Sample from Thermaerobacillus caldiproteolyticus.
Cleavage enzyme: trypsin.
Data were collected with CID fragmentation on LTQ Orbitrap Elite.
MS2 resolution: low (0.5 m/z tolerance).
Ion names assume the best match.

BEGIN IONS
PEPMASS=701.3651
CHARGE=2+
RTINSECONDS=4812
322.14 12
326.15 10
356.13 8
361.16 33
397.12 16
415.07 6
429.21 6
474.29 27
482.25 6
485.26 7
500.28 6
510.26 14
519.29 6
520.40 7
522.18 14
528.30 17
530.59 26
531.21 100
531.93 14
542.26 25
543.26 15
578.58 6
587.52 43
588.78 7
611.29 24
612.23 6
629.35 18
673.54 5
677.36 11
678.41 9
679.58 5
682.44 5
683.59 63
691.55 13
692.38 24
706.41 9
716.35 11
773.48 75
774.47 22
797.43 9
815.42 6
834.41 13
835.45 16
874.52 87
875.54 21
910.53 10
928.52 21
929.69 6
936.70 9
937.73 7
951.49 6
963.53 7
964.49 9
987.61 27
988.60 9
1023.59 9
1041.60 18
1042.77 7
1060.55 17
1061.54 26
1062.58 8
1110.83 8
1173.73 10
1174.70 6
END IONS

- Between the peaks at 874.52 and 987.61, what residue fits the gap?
  Between the peaks lies a gap of 113.09, matching leucine or isoleucine (L/I), for which the residue mass is 113.08.

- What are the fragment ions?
    326.15 b3-H2O
  361.16 y3
  474.29 y4
  500.28 a5
  510.26 b5-H2O
  528.30 b5
  587.52 y5 or y11++
  611.29 b6-H2O
  612.23 b6-H2O isotope
  629.35 b6
  692.38 precursor-H2O++
  716.35 y6
  773.48 y7
  774.47 y7 isotope
  797.43 b8-H2O
  815.42 b8
  874.52 y8
  875.54 y8 isotope
  910.53 b9-H2O
  928.52 b9
  929.69 b9 isotope
  987.61 y9
  988.60 y9 isotope
  1023.59 b10-H2O
  1041.60 b10
  1042.77 b10 isotope
  1173.73 y11
  1174.70 y11 isotope

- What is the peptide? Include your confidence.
  EVDALTGEIIGER (prob. 99%)

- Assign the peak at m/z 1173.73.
  m/z 1173.73 is labelled y11, which refers to the last 11 residues (DALTGEIIGER), charge 1+.

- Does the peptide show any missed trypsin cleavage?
  No, none.

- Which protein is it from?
  UvrABC system protein B (uvrB, A0A7V9Z869), residues 226 to 238.

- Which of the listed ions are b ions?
  b5, b6, b8, b9 and b10.